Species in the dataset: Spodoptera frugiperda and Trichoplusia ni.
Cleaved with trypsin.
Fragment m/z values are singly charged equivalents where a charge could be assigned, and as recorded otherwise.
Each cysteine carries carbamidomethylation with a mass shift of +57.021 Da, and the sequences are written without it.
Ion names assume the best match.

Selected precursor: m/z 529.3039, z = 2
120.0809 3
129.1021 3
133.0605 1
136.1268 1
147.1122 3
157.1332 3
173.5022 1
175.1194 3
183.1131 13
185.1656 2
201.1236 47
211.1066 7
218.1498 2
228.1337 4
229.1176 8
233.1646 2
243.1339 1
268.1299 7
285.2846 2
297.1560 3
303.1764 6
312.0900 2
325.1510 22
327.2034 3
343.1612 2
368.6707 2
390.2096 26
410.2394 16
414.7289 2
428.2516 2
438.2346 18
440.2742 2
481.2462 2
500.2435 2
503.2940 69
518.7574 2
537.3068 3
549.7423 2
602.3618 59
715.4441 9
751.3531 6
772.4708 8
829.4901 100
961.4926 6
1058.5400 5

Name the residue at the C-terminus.
Arginine, written R.

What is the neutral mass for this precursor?
Using (m/z − 1.00728) × 2, the mass is 1056.593 Da.

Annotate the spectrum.
175.1194 = y1, 201.1236 = a2, 211.1066 = b2-H2O, 228.1337 = GGL internal, 229.1176 = b2, 268.1299 = b3-H2O, 303.1764 = y3, 325.1510 = b4-H2O, 327.2034 = VGGL internal, 343.1612 = b4, 390.2096 = y4, 438.2346 = b5-H2O, 503.2940 = y5, 537.3068 = b6-H2O, 602.3618 = y6, 715.4441 = y7, 772.4708 = y8, 829.4901 = y9

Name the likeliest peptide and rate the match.
  EVGGLVLSAGR [very strong]

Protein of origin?
Zinc finger protein 665 isoform X1 (LOC118268871, A0A9R0F4R0, Spodoptera frugiperda), residues 833 to 843 (not unique: other genes encoding it, 2).

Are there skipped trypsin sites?
No missed sites.